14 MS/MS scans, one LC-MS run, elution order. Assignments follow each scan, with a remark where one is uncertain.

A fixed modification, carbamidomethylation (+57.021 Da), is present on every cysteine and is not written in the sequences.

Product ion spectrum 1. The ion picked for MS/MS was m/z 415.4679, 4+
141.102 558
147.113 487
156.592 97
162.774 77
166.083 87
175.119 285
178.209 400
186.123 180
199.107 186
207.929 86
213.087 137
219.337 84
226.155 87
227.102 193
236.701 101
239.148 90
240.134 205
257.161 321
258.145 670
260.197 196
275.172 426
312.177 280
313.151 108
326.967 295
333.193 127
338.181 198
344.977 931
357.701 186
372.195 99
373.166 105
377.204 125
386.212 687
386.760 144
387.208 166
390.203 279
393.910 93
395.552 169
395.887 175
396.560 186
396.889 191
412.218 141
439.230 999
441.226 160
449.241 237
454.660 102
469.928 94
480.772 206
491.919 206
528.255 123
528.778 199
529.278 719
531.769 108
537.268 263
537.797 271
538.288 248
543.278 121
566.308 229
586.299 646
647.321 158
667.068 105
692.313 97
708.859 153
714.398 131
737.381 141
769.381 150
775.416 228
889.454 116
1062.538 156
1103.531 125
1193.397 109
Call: KPEGKPDQK(gg)FDQK (probable, 90%)
Modifications: a diglycine remnant of ubiquitin on K9 | Precursor mass error: +0.1 ppm | Intensity explained: 18% | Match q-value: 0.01 | Protein: Matrin-3 (MATR3, P43243) | Order not fixed by the main ion series: K1-P2, E3-G4, K5-K9
What each peak is:
* 147.113 = y1
* 226.155 = b2
* 257.161 = y2-H2O
* 258.145 = y2-NH3
* 275.172 = y2
* 373.166 = y3-NH3
* 390.203 = y3
* 412.218 = b4
* 537.268 = y4
* 889.454 = y6-H2O

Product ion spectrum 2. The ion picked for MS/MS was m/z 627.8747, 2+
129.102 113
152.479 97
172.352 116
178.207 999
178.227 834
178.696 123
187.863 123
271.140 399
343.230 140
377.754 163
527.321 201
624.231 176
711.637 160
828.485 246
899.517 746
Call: LK(gg)ATVTPSPVK (probable, 90%)
Modifications: a diglycine remnant of ubiquitin on K2 | Precursor mass error: +0.4 ppm | Intensity explained: 31% | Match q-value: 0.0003 | Protein: Nuclear ubiquitous casein and cyclin-dependent kinase substrate 1 (NUCKS1, Q9H1E3) | Order not fixed by the main ion series: L1-K2, T4-T6, P7-S8, P9-K11
What each peak is:
* 129.102 = y1-H2O
* 343.230 = y3
* 527.321 = y5
* 828.485 = y8
* 899.517 = y9

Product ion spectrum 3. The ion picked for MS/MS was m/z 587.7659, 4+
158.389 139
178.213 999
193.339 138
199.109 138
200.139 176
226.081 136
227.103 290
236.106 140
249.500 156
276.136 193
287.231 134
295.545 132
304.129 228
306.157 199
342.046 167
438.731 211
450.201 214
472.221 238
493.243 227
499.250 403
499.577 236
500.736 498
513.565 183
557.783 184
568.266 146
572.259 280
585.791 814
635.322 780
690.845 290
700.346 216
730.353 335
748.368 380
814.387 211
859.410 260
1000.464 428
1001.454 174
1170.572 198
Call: SSFQCENPEVGLGEK(gg)EHMR (secure, 99%)
Modifications: a diglycine remnant of ubiquitin on K15 | Precursor mass error: +1.0 ppm | Intensity explained: 56% | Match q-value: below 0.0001 | Protein: Zinc finger and BTB domain-containing protein 5 (ZBTB5, O15062) | Order not fixed by the main ion series: S1-Q4, C5-N7, P8-E9, G11-L12, E16-H17, M18-R19
What each peak is:
* 199.109 = int. PE-CO
* 227.103 = int. PE
* 276.136 = int. FQ
* 304.129 = b3-H2O
* 306.157 = y2
* 450.201 = b4
* 472.221 = y6++
* 499.250 = y12+++
* 500.736 = y7++
* 572.259 = y4
* 585.791 = y9++
* 635.322 = y10++
* 690.845 = y11-H2O++
* 748.368 = y12++
* 814.387 = y5
* 1000.464 = y7
* 1170.572 = y9

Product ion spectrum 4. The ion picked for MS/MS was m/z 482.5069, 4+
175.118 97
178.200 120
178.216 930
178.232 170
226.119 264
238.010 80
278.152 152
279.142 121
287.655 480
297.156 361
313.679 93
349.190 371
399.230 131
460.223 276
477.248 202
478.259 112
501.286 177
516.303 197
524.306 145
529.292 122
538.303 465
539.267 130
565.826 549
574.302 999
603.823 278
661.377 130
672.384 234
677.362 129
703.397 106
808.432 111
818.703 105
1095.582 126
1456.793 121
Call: VGK(gg)LQLHQGMFPQAMK (probable, 90%)
Modifications: a diglycine remnant of ubiquitin on K3 | Precursor mass error: +0.9 ppm | Intensity explained: 56% | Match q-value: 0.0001 | Protein: Histone-lysine N-methyltransferase SMYD3 (SMYD3, Q9H7B4) | Order not fixed by the main ion series: V1-K3, L4-G9, M15-K16
What each peak is:
* 226.119 = int. PQ
* 278.152 = y2
* 279.142 = y5-NH3++
* 287.655 = y5++
* 297.156 = int. PQA
* 349.190 = y3
* 399.230 = b3
* 460.223 = y4-NH3
* 477.248 = y4
* 501.286 = b8-NH3++
* 529.292 = b9-H2O++
* 538.303 = b9++
* 574.302 = y5
* 603.823 = b10++
* 677.362 = b11++

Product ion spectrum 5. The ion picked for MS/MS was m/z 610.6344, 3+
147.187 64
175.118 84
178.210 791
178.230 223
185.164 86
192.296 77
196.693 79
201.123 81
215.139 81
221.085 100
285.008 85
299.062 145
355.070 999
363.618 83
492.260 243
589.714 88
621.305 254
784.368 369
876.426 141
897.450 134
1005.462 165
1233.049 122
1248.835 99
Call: LTK(gg)NMSGSLYEMVSR (probable, 90%)
Modifications: a diglycine remnant of ubiquitin on K3 | Precursor mass error: +0.1 ppm | Intensity explained: 25% | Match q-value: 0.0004 | Protein: FACT complex subunit SSRP1 (SSRP1, Q08945) | Order not fixed by the main ion series: L1-T2, K3-S8, M12-S14
What each peak is:
* 175.118 = y1
* 215.139 = b2
* 492.260 = y4
* 621.305 = y5
* 784.368 = y6
* 897.450 = y7

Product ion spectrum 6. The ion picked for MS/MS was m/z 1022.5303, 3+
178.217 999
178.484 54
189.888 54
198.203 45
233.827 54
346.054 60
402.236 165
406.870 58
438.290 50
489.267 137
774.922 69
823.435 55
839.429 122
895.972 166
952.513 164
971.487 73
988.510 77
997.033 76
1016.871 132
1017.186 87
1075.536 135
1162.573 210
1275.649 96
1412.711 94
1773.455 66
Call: LKEGLDISHLQGQEELLSSQEK(gg)SPGTK (probable, 90%)
Modifications: a diglycine remnant of ubiquitin on K22 | Precursor mass error: +0.5 ppm | Intensity explained: 44% | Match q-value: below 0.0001 | Protein: Solute carrier family 12 member 2 (SLC12A2, P55011) | Order not fixed by the main ion series: L1-K2, E3-E15, Q20-K22, P24-K27
What each peak is:
* 402.236 = y4
* 489.267 = y5
* 839.429 = b15++
* 895.972 = b16++
* 952.513 = b17++
* 971.487 = y8-NH3
* 988.510 = y8
* 1075.536 = y9
* 1162.573 = y10
* 1275.649 = y11
* 1412.711 = y25++

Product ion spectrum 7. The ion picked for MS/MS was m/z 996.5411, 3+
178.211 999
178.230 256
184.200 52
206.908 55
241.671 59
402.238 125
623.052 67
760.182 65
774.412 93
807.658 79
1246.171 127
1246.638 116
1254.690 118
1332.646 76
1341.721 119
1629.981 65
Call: ASKPLPPAPAPDEYLVSPITGEK(gg)IPASK (uncertain, 60%)
What each peak is:
* 402.238 = y4
* 774.412 = b15++
* 1246.171 = y23++
* 1254.690 = y11
* 1341.721 = y12

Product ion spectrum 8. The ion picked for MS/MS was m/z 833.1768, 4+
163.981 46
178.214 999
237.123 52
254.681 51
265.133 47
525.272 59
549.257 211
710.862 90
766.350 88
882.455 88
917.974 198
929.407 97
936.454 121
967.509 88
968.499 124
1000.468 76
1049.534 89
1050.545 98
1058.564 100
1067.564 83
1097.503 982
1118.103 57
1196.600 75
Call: MKEIAEAYLGK(gg)TVTNAVVTVPAYFNDSQR (probable, 90%)
Modifications: a diglycine remnant of ubiquitin on K11 | Precursor mass error: +0.6 ppm | Intensity explained: 59% | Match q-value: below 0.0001 | Protein: Heat shock cognate 71 kDa protein (HSPA8, P11142) | Order not fixed by the main ion series: M1-Y8, G10-N15, V18-T19, P21-A22, F24-R29
What each peak is:
* 525.272 = b9++
* 549.257 = y9++
* 766.350 = y6
* 882.455 = b15++
* 917.974 = b16++
* 929.407 = y7
* 936.454 = b8
* 967.509 = b17++
* 1049.534 = b9
* 1050.545 = b9 iso1
* 1058.564 = b19-H2O++
* 1067.564 = b19++
* 1097.503 = y9

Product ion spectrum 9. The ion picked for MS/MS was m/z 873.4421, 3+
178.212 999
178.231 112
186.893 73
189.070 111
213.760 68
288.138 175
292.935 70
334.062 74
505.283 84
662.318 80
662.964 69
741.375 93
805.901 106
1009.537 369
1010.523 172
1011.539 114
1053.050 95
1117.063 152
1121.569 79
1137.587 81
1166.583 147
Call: MGVVECAK(gg)HELLQPFNVLYEK (uncertain, 60%)
What each peak is:
* 189.070 = b2
* 288.138 = b3
* 741.375 = b12++
* 1009.537 = y8
* 1137.587 = y9

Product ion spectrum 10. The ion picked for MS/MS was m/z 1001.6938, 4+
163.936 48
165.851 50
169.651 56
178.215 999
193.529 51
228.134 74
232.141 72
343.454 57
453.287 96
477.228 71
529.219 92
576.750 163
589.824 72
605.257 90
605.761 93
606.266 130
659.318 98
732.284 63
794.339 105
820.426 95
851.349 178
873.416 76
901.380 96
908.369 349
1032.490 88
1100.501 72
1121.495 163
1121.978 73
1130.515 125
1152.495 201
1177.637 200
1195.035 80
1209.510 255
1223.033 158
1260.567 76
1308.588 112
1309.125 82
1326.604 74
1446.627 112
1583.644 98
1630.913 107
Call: GIGM(ox)GNIGPAGMGMEGIGFGINK(gg)MGGMEGPFGGGMENMGR (favoured, 80%)
What each peak is:
* 228.134 = b3
* 232.141 = y2
* 477.228 = y4
* 576.750 = y11++
* 605.257 = y12++
* 605.761 = y12++ iso1
* 606.266 = y5
* 659.318 = b7
* 794.339 = y7
* 820.426 = b10-CH4SO
* 851.349 = y8
* 908.369 = y9
* 1152.495 = y11
* 1209.510 = y12
* 1223.033 = y23++
* 1260.567 = b14
* 1446.627 = b16
* 1583.644 = y16

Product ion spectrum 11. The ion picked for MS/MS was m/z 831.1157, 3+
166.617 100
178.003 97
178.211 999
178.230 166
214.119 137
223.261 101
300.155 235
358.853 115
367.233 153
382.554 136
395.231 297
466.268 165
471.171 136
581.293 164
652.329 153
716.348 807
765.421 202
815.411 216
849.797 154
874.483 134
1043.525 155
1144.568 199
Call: (pyro)-QVALADAILINK(gg)TDLVPEEDVK (probable, 90%)
Modifications: cyclisation to pyroglutamate on the N-terminus and a diglycine remnant of ubiquitin on K12 | Precursor mass error: +1.4 ppm | Intensity explained: 57% | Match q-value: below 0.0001 | Order not fixed by the main ion series: Q1-L4, L9-K12, D14-L15, P17-K22
What each peak is:
* 300.155 = int. LAD
* 367.233 = a4
* 395.231 = b4
* 466.268 = b5
* 471.171 = int. PEED
* 581.293 = b6
* 652.329 = b7
* 716.348 = y6
* 765.421 = b8
* 815.411 = y7
* 1043.525 = y9
* 1144.568 = y10

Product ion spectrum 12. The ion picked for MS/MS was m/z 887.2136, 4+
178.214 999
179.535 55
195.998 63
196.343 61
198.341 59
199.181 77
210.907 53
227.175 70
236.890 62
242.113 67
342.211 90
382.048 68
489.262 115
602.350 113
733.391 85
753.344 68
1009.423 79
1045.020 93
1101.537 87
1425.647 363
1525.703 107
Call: ILPNK(gg)VDPLVSLMMVEKVPDSTYEMIGGLDK (uncertain, 45%); or ILPNKVDPLVSLMMVEK(gg)VPDSTYEMIGGLDK (outside chance, 15%)
These differ only in where the modification sits.
What each peak is, assuming the first:
* 199.181 = a2
* 227.175 = b2
* 489.262 = y5
* 602.350 = y6
* 733.391 = y7
* 1425.647 = y13

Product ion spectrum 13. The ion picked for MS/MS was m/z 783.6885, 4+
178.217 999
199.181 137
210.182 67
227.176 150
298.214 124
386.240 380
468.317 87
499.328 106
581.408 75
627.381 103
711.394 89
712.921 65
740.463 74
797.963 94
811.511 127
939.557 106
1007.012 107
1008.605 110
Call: ILAIGLINEALDEGDAQK(gg)TLQALQIPAAK (probable, 90%)
Modifications: a diglycine remnant of ubiquitin on K18 | Precursor mass error: +0.4 ppm | Intensity explained: 56% | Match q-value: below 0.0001 | Protein: Ras GTPase-activating-like protein IQGAP1 (IQGAP1, P46940) | Order not fixed by the main ion series: I4-G5, I7-A10, L11-D15, A16-L20, P26-K29
What each peak is:
* 199.181 = a2
* 227.176 = b2
* 298.214 = b3
* 386.240 = y4
* 468.317 = b5
* 499.328 = y5
* 581.408 = b6
* 627.381 = y6
* 740.463 = y7
* 797.963 = y14++
* 811.511 = y8
* 939.557 = y9
* 1008.605 = b10

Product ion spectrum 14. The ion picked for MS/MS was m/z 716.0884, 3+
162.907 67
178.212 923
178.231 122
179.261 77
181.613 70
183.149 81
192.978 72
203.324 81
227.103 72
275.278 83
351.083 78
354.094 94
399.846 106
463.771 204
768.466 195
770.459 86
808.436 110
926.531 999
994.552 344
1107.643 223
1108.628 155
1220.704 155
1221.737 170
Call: LGEK(gg)ILPEIIPILEEGLR (uncertain, 60%)
What each peak is:
* 227.103 = int. PE
* 463.771 = y8++
* 768.466 = b6
* 926.531 = y8
* 994.552 = b8
* 1107.643 = b9
* 1220.704 = b10

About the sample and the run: Sampled organism(s): Homo sapiens. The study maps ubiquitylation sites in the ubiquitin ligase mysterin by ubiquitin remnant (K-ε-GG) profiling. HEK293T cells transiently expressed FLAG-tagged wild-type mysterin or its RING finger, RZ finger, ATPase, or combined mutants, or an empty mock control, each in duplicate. Digestion enzyme: trypsin. For these measurements the instrument was Orbitrap Fusion Lumos and fragmentation was done by HCD.